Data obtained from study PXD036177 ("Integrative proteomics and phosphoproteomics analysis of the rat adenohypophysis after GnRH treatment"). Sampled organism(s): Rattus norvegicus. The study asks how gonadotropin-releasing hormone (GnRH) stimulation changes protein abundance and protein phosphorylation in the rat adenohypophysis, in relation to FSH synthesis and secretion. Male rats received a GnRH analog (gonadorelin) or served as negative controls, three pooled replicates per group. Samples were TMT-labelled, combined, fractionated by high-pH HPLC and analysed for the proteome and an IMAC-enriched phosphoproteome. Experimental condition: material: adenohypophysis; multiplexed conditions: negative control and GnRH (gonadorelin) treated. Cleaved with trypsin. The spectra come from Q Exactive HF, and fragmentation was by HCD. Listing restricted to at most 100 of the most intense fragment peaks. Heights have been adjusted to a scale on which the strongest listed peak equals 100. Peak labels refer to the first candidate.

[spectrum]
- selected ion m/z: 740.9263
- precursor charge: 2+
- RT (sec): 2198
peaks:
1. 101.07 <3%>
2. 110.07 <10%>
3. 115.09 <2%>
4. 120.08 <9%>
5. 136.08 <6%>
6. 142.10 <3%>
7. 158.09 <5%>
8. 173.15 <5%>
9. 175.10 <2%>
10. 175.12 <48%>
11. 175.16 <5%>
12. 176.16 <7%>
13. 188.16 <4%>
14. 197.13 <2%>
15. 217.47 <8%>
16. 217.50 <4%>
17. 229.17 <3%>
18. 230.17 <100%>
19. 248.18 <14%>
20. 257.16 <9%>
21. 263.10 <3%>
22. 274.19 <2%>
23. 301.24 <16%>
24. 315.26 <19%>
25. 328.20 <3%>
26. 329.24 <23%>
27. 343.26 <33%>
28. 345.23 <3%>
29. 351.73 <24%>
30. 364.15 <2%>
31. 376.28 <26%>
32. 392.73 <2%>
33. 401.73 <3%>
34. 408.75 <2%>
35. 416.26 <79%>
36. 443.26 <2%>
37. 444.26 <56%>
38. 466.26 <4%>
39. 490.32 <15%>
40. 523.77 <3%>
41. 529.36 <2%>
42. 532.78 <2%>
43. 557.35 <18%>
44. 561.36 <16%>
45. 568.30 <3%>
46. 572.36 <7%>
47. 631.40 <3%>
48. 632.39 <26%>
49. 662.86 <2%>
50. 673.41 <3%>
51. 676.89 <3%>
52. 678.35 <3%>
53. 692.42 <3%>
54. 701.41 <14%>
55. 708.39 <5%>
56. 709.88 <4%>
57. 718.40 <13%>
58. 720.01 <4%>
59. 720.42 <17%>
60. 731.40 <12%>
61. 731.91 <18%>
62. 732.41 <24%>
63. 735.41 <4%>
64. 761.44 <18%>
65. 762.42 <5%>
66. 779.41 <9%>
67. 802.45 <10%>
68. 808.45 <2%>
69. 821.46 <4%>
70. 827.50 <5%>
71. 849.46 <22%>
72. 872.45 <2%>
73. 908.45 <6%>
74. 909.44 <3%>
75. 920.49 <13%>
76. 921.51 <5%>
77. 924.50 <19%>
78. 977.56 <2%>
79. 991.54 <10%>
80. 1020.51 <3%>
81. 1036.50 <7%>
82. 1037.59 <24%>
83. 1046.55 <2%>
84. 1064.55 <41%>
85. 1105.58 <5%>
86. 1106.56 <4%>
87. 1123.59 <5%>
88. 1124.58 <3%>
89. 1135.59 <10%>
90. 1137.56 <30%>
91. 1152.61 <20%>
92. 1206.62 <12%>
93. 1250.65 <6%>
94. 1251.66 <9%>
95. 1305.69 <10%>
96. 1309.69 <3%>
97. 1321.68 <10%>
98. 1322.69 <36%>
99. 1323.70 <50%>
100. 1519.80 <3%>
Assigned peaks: cleaved tag at 230.17, b2 at 444.26, y1 at 376.28, y4 at 632.39, precursor-NH3++ at 732.41, y7 at 1037.59, b1 at 329.24, b5 at 849.46, y8 at 1152.61, y6 at 924.50, y5 at 761.44, b3 at 557.35, b4 at 720.42, a1 at 301.24, y3 at 561.36, y2 at 490.32, b6 at 920.49, y8-NH3 at 1135.59, b7 at 991.54, imm Y at 136.08, b8 at 1105.58, a5 at 821.46, y8-NH3++ at 568.30, a4 at 692.42, a3 at 529.36, internal YEA at 364.15
Hits:
1. [+229.1629]-VDLYEAANK[+229.1629] - almost certain, 99%
Mods: a TMT 6/10/11-plex tag on the N-terminus and a TMT 6/10/11-plex tag on K9 | Molecular formula: C61[13C]8H111N13[15N]2O20 | Theoretical neutral mass: 1479.8339 Da | Mass error: +2.8 ppm | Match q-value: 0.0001 | Stretches of unproven order: none